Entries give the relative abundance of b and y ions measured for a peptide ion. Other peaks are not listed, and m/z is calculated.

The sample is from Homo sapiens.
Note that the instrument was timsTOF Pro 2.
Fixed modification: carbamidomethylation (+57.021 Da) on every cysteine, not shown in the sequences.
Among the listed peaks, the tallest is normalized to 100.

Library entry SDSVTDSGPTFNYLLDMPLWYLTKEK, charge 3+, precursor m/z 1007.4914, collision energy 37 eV
1. 290.098 40 = b3+
2. 389.167 67 = b4+
3. 490.214 38 = b5+
4. 605.241 47 = b6+
5. 654.855 61 = y10++
6. 692.273 25 = b7+
7. 712.368 76 = y11++
8. 749.295 43 = b8+
9. 781.445 23 = y6+
10. 825.452 46 = y13++
11. 947.395 20 = b10+
12. 967.525 49 = y7+
13. 1037.540 20 = y16++
14. 1136.590 96 = y18++
15. 1165.100 35 = y19++
16. 1177.662 12 = y9+
17. 1208.616 35 = y20++
18. 1266.130 61 = y21++
19. 1308.702 24 = y10+
20. 1316.654 100 = y22++
21. 1366.188 46 = y23++

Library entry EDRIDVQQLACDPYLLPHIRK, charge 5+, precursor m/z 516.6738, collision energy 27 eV
1. 325.708 99 = y5++
2. 438.793 97 = y7++
3. 553.357 53 = y4+
4. 568.851 100 = y9++
5. 629.289 40 = b5+
6. 650.410 36 = y5+
7. 728.357 58 = b6+
8. 741.898 74 = y12++
9. 763.494 39 = y6+
10. 856.416 41 = b7+
11. 876.578 35 = y7+
12. 984.474 42 = b8+
13. 1039.641 38 = y8+
14. 1136.694 36 = y9+

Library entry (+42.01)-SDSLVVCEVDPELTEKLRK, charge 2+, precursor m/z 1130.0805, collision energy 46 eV
1. 332.109 89 = b3+
2. 643.330 100 = b6+
3. 932.403 50 = b8+
4. 1113.663 27 = y9+
5. 1616.831 38 = y13+

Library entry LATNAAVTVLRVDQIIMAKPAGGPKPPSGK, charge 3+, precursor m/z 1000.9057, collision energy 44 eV
1. 471.256 22 = b5+
2. 485.272 47 = y5+
3. 560.827 79 = y12++
4. 641.362 58 = b7+
5. 718.408 17 = y15++
6. 839.996 6 = b16++
7. 946.027 100 = y19++
8. 992.552 75 = y11+
9. 1322.725 26 = y14+

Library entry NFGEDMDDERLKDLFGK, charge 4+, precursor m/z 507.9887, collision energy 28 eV
1. 147.113 4 = y1+
2. 351.203 39 = y3+
3. 354.208 45 = y6++
4. 464.287 36 = y4+
5. 553.322 38 = y9++
6. 579.314 23 = y5+
7. 610.835 49 = y10++
8. 668.349 39 = y11++
9. 733.869 79 = y12++
10. 791.383 100 = y13++
11. 855.904 36 = y14++
12. 884.415 30 = y15++
13. 1105.636 8 = y9+
14. 1322.532 22 = b11+

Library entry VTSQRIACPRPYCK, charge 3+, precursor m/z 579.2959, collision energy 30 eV
1. 286.661 74 = b5++
2. 585.314 93 = b10++
3. 660.837 54 = y10++
4. 715.372 87 = b12++
5. 723.361 86 = y5+
6. 724.866 100 = y11++
7. 756.436 56 = b7+
8. 768.382 81 = y12++
9. 818.906 70 = y13++
10. 820.413 64 = y6+
11. 980.444 59 = y7+
12. 1169.621 44 = b10+

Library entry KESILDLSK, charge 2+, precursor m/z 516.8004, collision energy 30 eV
1. 234.145 39 = y2+
2. 258.145 38 = b2+
3. 347.229 41 = y3+
4. 458.261 43 = b4+
5. 462.256 68 = y4+
6. 571.345 43 = b5+
7. 575.340 57 = y5+
8. 686.372 45 = b6+
9. 688.424 69 = y6+
10. 775.456 100 = y7+
11. 799.456 37 = b7+
12. 886.488 36 = b8+
13. 904.499 80 = y8+

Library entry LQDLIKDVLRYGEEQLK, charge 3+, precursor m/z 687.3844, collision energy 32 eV
1. 260.197 92 = y2+
2. 357.177 98 = b3+
3. 470.261 56 = b4+
4. 617.843 100 = y10++
5. 675.357 62 = y11++
6. 703.362 53 = y6+
7. 739.404 82 = y12++
8. 772.428 73 = b13++
9. 795.946 98 = y13++
10. 836.949 39 = b14++
11. 852.488 77 = y14++
12. 900.978 53 = b15++
13. 910.002 74 = y15++
14. 957.520 72 = b16++
15. 974.031 74 = y16++
16. 1022.527 72 = y8+

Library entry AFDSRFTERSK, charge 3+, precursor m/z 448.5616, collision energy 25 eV
1. 390.246 17 = y3+
2. 505.773 33 = y8++
3. 519.289 12 = y4+
4. 563.286 49 = y9++
5. 620.336 20 = y5+
6. 636.820 100 = y10++

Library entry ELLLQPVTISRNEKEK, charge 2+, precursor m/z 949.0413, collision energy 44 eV
1. 356.218 64 = b3+
2. 469.302 63 = b4+
3. 597.361 72 = b5+
4. 647.336 100 = y5+
5. 890.469 36 = y7+
6. 1104.601 94 = y9+
7. 1300.722 33 = y11+
8. 1428.781 63 = y12+

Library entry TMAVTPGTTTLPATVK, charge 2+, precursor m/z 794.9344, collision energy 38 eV
1. 233.095 100 = b2+
2. 304.133 61 = b3+
3. 403.201 62 = b4+
4. 504.249 62 = b5+
5. 515.319 85 = y5+
6. 628.403 44 = y6+
7. 658.323 73 = b7+
8. 729.451 58 = y7+
9. 988.567 49 = y10+
10. 1074.550 50 = b11+
11. 1085.620 85 = y11+
12. 1186.668 32 = y12+
13. 1356.773 66 = y14+